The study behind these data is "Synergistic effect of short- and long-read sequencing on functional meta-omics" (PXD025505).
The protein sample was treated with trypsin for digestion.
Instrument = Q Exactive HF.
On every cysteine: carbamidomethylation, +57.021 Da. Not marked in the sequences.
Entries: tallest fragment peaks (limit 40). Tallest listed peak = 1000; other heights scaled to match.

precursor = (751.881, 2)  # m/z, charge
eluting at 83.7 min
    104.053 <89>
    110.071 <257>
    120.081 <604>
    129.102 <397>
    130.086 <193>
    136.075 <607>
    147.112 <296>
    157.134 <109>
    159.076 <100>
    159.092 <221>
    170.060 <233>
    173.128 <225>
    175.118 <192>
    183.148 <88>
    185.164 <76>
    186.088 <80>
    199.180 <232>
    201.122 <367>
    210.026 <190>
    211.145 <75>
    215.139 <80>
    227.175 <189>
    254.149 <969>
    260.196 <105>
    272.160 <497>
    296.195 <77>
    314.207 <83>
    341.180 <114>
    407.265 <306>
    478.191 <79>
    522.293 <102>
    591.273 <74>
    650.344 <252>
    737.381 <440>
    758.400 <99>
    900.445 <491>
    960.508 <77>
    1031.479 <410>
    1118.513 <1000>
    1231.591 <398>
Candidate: ASILSMYSGADFIK, 0.99
Modified residues: none; Formula: C68H107N15O21S; Calculated mass: 1501.7487 Da; Matched intensity: 80%; Bonds covered: 11 of 13; Neutral mass: 1501.747 Da
Ions assigned:
    104.053 <89> "M immonium"
    110.071 <257> "unknown"
    120.081 <604> "F immonium"
    129.102 <397> "y1-H2O"
    130.086 <193> "y1-NH3"
    136.075 <607> "Y immonium"
    147.112 <296> "y1"
    157.134 <109> "unknown"
    159.076 <100> "b2"
    159.092 <221> "unknown"
    170.060 <233> "unknown"
    173.128 <225> "int. SI-CO"
    175.118 <192> "unknown"
    183.148 <88> "unknown"
    185.164 <76> "unknown"
    186.088 <80> "unknown"
    199.180 <232> "int. IL-CO"
    201.122 <367> "int. SI"
    210.026 <190> "unknown"
    211.145 <75> "unknown"
    215.139 <80> "unknown"
    227.175 <189> "int. IL"
    254.149 <969> "b3-H2O"
    260.196 <105> "y2"
    272.160 <497> "b3"
    296.195 <77> "int. SIL-H2O"
    314.207 <83> "int. SIL"
    341.180 <114> "unknown"
    407.265 <306> "y3"
    478.191 <79> "unknown"
    522.293 <102> "y4"
    591.273 <74> "unknown"
    650.344 <252> "y6"
    737.381 <440> "y7"
    758.400 <99> "unknown"
    900.445 <491> "y8"
    960.508 <77> "unknown"
    1031.479 <410> "y9"
    1118.513 <1000> "y10"
    1231.591 <398> "y11"